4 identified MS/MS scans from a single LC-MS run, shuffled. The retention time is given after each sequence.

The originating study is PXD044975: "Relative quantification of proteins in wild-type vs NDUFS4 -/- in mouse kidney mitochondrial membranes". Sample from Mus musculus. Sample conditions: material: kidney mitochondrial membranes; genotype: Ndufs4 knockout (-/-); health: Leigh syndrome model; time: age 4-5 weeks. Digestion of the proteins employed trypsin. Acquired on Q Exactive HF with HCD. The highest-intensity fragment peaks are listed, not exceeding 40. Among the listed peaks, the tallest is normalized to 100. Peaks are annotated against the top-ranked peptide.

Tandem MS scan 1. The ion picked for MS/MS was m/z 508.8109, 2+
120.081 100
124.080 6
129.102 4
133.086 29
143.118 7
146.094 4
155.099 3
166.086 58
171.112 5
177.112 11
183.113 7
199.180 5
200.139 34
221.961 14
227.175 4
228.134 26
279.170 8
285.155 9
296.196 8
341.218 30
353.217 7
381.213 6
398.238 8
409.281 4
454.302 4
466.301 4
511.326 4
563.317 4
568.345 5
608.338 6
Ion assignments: y1 166.086, y2 279.170, y5 563.317, b2 228.134, b3 341.218, b4 454.302, b5 568.345, a2 200.139, int. LG-CO 143.118, int. LG 171.112, int. LI-CO 199.180, int. LI 227.175, int. NLG 285.155, int. LNLG 398.238, immonium F 120.081
Interpretation: NLILNLGLF
Reliability: almost certain, 99%
Retention time: 73.8 min

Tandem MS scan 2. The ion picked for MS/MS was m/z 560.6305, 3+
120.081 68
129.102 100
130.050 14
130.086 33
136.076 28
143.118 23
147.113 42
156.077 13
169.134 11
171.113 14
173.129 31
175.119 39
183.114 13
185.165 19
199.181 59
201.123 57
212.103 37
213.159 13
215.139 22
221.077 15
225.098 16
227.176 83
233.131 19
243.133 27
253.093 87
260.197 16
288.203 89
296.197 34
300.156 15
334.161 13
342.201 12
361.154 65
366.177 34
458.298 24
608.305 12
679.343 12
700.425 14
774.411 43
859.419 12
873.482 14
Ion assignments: y1 175.119, y2 288.203, y7 774.411, y8 873.482, b2 253.093, b3 366.177, b5 608.305, b6 679.343, a2 225.098
Interpretation: DHLIEAQVGGEKDLR
Reliability: almost certain, 99%
Retention time: 27.6 min

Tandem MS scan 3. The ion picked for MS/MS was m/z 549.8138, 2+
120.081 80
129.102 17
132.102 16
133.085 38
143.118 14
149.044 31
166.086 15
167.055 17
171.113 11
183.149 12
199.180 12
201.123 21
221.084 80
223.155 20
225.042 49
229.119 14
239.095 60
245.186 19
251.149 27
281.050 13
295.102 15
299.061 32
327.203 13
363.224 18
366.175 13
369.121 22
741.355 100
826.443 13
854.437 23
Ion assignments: y1 132.102, y2 245.186, b2 251.149, b3 366.175, b6 741.355, b7 854.437, a2 223.155, a7 826.443, immonium F 120.081
Interpretation: HLDFLDILL
Reliability: almost certain, 99%
Retention time: 70.8 min

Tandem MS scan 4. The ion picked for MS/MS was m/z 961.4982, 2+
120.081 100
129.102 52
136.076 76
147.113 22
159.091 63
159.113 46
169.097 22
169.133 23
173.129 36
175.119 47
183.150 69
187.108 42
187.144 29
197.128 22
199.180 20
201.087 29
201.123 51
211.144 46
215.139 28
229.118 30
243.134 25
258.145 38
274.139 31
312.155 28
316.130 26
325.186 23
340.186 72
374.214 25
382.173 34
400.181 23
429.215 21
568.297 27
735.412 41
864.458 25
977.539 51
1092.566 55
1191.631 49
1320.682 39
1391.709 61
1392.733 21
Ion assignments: y1 175.119, y3 374.214, y6 735.412, y7 864.458, y8 977.539, y9 1092.566, y10 1191.631, y11 1320.682, y12 1391.709, b2 187.108, b3 274.139, b2-H2O 169.097, b5-H2O 400.181, a2 159.113, int. AE 201.087, int. EV-CO 201.123, int. LE-CO 215.139, int. EV 229.118, int. LE 243.134, int. SGL 258.145, immonium F 120.081
Interpretation: SVSSGLAEVDLETFLQAR
Reliability: almost certain, 99%
Retention time: 64.1 min